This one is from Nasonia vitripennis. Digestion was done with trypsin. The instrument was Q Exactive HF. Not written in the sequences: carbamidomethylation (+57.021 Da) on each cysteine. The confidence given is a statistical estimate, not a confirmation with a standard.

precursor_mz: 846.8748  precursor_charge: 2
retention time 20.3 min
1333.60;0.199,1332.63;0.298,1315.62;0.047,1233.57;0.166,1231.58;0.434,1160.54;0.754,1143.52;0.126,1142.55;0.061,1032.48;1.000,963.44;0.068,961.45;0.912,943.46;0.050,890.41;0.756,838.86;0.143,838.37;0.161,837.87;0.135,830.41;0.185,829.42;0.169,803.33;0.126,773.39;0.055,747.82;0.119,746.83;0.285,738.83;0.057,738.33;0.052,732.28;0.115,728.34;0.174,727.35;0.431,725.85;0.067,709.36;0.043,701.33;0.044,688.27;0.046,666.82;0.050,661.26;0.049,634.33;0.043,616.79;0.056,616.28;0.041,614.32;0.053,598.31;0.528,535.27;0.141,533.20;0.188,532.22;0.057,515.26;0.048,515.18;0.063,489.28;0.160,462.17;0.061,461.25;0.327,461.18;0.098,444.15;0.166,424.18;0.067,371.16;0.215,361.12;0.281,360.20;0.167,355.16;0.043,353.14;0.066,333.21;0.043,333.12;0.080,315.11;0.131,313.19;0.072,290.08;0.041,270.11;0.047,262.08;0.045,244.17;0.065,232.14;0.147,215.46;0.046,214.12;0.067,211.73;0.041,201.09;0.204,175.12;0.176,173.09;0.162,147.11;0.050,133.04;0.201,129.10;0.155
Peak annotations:
imm(C(cam)) 133.04
a2 173.09
y1 175.12
b2 201.09
y2 232.14
internal CT 262.08
internal EC 290.08
a3 333.12
y3 360.20
b3 361.12
b4-H2O 444.15
internal CTAQ 461.18
y4 461.25
b4 462.17
b5 533.20
y5 598.31
b6 661.26
y12²⁺ 666.82
y6 727.35
y13²⁺ 746.83
b8 803.33
parent-H2O²⁺ 837.87
parent-H2O²⁺ isotope 838.37
y7 890.41
y8 961.45
y9 1032.48
y10-NH3 1143.52
y10 1160.54
y11 1231.58
y12 1332.63
What it could be:
1. AECTAQAAYEHTQGR - high, 99%
PTMs: only the fixed ones; Precursor mass error: +1.7 ppm; Cleavages seen: 13 of 14; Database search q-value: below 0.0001; Measured neutral mass: 1691.735 Da; Order not shown by the fragments: A1-E2